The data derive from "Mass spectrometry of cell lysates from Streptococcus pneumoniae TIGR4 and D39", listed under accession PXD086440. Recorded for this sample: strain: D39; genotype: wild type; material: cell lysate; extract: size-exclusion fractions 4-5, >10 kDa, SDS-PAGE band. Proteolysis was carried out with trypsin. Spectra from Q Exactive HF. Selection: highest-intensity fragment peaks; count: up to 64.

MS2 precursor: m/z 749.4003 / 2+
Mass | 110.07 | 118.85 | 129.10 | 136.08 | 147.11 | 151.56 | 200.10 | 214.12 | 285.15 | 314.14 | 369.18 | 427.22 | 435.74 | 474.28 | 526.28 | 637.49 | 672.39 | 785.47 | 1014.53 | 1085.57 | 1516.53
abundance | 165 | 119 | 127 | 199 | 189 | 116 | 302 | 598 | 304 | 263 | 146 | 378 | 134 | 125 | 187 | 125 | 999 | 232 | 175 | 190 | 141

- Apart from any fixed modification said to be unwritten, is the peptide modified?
  None.

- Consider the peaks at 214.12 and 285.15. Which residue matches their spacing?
  The match is alanine (A): gap 71.03, residue mass 71.04.

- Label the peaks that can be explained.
  y1 +K 147.11, y4 +DLV 474.28, y6 +PT 672.39, y7 +I 785.47, y9 +ND 1014.53, y10 +A 1085.57, b2 +VN 214.12, b3 +A 285.15, y1-18 129.10, int. AQ 200.10, int. DIPT 427.22, int. PTDLV 526.28

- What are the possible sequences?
  VNAQANDIPTDLVK (prob. 0.99)

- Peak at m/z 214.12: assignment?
  m/z 214.12 corresponds to b2, i.e. the first 2 residues (VN), charge 1+.

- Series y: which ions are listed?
  y1, y4, y6, y7, y9 and y10.

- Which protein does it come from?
  Penicillin-binding protein 1A (ponA, Q04707, Streptococcus pneumoniae), residues 72 to 85.